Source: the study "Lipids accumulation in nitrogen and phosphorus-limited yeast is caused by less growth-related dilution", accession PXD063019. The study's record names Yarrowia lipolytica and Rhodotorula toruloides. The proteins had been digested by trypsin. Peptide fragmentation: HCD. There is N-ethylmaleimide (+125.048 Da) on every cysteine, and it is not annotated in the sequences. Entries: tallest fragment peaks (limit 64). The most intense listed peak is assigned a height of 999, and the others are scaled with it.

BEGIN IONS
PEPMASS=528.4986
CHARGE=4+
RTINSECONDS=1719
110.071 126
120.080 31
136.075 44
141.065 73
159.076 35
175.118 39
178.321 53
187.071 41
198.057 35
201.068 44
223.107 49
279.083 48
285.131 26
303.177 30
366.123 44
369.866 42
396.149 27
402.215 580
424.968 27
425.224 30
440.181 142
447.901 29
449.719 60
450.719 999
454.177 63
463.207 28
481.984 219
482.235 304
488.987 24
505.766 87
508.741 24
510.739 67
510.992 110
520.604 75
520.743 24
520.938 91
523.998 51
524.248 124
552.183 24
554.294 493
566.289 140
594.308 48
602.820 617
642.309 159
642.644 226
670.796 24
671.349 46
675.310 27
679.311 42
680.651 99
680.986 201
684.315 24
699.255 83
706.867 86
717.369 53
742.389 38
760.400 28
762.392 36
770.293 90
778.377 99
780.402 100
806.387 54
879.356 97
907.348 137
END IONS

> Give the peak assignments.
175.118  y1 +R
717.369  y6
505.766  y8++ +HR
554.294  y9++ +P
369.866  y9+++
602.820  y10++ +P
402.215  y10+++
671.349  y11++ +H
447.901  y11+++
706.867  y12++ +A
780.402  y13++ +F
520.604  y13+++
566.289  y14+++ +H
424.968  y14++++
642.309  y15+++ +C
481.984  y15++++
680.651  y16+++ +D
510.739  y16++++
187.071  b2 +AD
552.183  b4 +CH
699.255  b5 +F
770.293  b6 +A
907.348  b7 +H
454.177  b7++
594.308  y10-NH3++
159.076  a2
879.356  a7
523.998  precursor-H2O++++
524.248  precursor-NH3++++
366.123  internal CH
110.071  immonium H
120.080  immonium F
136.075  immonium Y
482.235  y15++++ isotope
510.992  y16++++ isotope
520.938  y13+++ isotope
642.644  y15+++ isotope
680.986  y16+++ isotope

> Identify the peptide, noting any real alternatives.
ADCHFAHPPHRPAPYNR, confident